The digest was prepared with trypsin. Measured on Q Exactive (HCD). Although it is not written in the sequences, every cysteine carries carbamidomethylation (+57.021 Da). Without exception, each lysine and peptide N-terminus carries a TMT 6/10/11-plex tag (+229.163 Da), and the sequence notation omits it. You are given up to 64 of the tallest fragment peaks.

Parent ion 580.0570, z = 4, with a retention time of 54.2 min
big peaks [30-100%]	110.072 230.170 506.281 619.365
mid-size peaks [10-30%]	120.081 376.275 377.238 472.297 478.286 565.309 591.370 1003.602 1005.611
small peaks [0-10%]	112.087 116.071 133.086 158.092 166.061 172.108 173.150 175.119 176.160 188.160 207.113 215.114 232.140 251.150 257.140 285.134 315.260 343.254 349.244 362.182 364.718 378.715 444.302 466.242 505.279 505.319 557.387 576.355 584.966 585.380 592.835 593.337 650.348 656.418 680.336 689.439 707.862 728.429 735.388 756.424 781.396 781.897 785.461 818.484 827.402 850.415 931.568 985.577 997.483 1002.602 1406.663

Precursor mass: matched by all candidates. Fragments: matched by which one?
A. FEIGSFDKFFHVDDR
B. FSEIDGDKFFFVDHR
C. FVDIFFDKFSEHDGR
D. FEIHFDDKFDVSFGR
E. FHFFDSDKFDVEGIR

It's D: FEIHFDDKFDVSFGR. b and y ion matches: 4 for A, 2 for B, 3 for C, 16 for D and 2 for E.

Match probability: 99%
Fragment ions: {"Imm-H": 110.072, "b2": 506.281, "whole tag": 230.170, "b3": 619.365, "Imm-F": 120.081, "y5": 565.309, "a2": 478.286, "b1": 377.238, "a3": 591.370, "y10 2+": 707.862, "y8 2+ 13C": 593.337, "y11 2+ 13C": 781.897, "y1": 175.119, "y8 2+": 592.835, "y9 2+": 650.348, "y11 2+": 781.396, "b4 2+": 378.715, "y1-NH3": 158.092, "y4": 466.242, "a1": 349.244, "FDDK internal": 735.388, "IH internal": 251.150, "y2-NH3": 215.114, "y3-NH3": 362.182, "y6": 680.336, "HF-CO internal": 257.140, "b4": 756.424, "Imm-R-NH3": 112.087, "y7": 827.402, "b10 3+": 584.966, "HF internal": 285.134, "a4": 728.429, "y2": 232.140}